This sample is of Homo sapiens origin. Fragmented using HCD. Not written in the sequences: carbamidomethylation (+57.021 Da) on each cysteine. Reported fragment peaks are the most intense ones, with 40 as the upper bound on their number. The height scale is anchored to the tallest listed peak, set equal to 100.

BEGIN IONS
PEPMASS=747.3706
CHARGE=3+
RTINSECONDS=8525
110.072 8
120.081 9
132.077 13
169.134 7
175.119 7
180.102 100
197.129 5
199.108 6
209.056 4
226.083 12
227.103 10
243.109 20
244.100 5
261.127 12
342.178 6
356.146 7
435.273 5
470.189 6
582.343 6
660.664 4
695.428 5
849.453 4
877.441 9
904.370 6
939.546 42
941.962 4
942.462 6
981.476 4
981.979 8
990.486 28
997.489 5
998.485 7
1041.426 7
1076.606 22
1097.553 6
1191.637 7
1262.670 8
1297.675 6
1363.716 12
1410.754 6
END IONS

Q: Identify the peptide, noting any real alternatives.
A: LM[Oxidation]PEENFTADHPFLFFIR - 0.99

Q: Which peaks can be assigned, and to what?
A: 175.12 y1+, 435.27 y3+, 582.34 y4+, 695.43 y5+, 939.55 y7+, 1076.61 y8+, 1191.64 y9+, 1262.67 y10+, 1363.72 y11+, 877.44 y14++, 941.96 y15++, 990.49 y16++, 660.66 y16+++, 261.13 b2+, 981.48 y16-H2O++, 981.98 y16-NH3++, 197.13 b2-CH4SO+, 199.11 int(PE-CO), 227.10 int(PE), 356.15 int(PEE), 470.19 int(PEEN), 110.07 Imm-H, 120.08 Imm-F, 942.46 y15++ isotope